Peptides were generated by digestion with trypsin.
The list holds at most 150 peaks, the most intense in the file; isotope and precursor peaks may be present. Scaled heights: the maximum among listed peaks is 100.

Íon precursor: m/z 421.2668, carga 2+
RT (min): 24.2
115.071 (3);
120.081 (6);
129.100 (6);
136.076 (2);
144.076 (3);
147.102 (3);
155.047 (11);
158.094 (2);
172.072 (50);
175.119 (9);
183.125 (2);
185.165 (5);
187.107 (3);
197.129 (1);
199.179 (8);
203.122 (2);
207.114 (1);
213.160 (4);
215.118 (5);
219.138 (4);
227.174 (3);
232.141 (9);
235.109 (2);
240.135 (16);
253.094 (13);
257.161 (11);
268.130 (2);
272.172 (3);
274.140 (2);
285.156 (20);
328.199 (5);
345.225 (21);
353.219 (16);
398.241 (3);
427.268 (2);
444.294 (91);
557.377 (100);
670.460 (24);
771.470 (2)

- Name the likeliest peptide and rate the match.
  1. GNIIVLGR, 99%

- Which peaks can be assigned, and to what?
  * 175.12 = y1
* 232.14 = y2
* 345.23 = y3
* 444.29 = y4
* 557.38 = y5
* 670.46 = y6
* 172.07 = b2
* 285.16 = b3
* 398.24 = b4
* 158.09 = y1-NH3
* 328.20 = y3-NH3
* 427.27 = y4-NH3
* 155.05 = b2-NH3
* 268.13 = b3-NH3
* 144.08 = a2
* 257.16 = a3
* 185.17 = IV-CO internal
* 199.18 = II-CO internal
* 213.16 = IV internal
* 227.17 = II internal

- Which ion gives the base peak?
  m/z 557.377 is due to y5, that is, the last 5 residues (IVLGR), charge 1+.

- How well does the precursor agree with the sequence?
  m/z (calc) = 421.2663; error = +1.1 ppm.

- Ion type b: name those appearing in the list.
  b2, b3 and b4.